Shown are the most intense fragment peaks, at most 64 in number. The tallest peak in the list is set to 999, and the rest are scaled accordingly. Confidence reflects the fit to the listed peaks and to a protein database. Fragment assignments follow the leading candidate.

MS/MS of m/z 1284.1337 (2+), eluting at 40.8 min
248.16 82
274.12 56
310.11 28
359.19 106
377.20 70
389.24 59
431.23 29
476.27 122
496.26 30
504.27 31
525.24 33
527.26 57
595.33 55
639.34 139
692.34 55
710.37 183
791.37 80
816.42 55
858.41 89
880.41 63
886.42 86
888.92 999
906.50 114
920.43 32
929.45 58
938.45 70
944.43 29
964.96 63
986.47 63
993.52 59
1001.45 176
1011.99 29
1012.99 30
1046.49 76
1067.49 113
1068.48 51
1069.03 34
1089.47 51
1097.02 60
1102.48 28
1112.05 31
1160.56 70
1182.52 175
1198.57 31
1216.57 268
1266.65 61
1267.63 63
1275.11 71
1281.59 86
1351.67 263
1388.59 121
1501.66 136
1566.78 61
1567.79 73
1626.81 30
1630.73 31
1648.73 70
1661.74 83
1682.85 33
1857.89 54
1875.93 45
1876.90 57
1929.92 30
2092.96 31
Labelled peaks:
248.16  y2
377.20  y3
476.27  y4
639.34  y5
710.37  y6
906.50  y8
993.52  y9
1351.67  y13
1566.78  y15
1875.93  y17
938.45  y17^2+
1011.99  y18^2+
1112.05  y20^2+
274.12  b2
692.34  b6
886.42  b7
1001.45  b8
1216.57  b10
1661.74  b15
1857.89  b17
929.45  b17^2+
964.96  b18^2+
1046.49  b19^2+
1160.56  b21^2+
359.19  y3-H2O
527.26  b5-H2O
1198.57  b10-H2O
920.43  b17-H2O^2+
1275.11  precursor-H2O^2+
310.11  int(H(cam)D)
431.23  int(PVAY)
525.24  int(H(cam)DSK)
1567.79  y15 13C
Leading candidate: SWASLFH(cam)DSKPSSSSPVAYVETK - 85% or something else - 15%
Modified residues: carbamidomethylation on H7
Explained intensity: 49%
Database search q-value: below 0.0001
Protein's organism: Homo sapiens
Order taken from the database: S1-W2, S4-L5, S9-K10, P11-S14, P16-V17, T22-K23

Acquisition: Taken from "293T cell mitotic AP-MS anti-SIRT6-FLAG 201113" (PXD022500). This sample is of Homo sapiens origin. Sample conditions: strain: HEK293T; material: cells; treatment: paclitaxel (mitotic arrest); time: mitosis; medium: DMEM with 10% fetal bovine serum; extract: anti-FLAG immunoprecipitation, in-gel digest. Enzyme: trypsin. How were the spectra acquired? On Q Exactive HF, using HCD.